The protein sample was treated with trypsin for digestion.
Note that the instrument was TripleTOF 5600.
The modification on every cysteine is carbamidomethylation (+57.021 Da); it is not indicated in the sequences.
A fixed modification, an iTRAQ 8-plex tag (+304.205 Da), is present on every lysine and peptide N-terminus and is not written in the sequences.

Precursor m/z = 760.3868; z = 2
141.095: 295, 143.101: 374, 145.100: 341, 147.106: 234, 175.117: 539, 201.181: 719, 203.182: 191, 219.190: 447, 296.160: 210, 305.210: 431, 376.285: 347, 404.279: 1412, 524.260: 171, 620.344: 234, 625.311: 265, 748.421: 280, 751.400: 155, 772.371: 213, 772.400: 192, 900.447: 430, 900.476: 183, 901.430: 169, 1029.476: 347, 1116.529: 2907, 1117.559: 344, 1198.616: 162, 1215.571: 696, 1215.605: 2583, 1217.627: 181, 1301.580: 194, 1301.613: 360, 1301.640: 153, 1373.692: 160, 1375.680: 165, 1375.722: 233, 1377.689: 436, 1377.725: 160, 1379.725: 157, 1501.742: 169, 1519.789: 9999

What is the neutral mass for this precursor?
The expression (m/z − 1.00728) × 2 evaluates to 1518.759 Da.

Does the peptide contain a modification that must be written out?
Modifications to report: none.

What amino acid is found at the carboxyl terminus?
Arginine, R.

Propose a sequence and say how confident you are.
VSEQFTAMFR (prob. 99%)

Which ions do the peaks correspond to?
- precursor, 1519.789
- y9, 1116.529
- b1, 404.279
- y1, 175.117
- whole tag, 305.210
- y7, 900.447
- a1, 376.285
- y8, 1029.476
- b4, 748.421
- y5, 625.311
- b3, 620.344
- y6, 772.371
- y4, 524.260
- b8, 1198.616
- precursor-H2O++, 751.400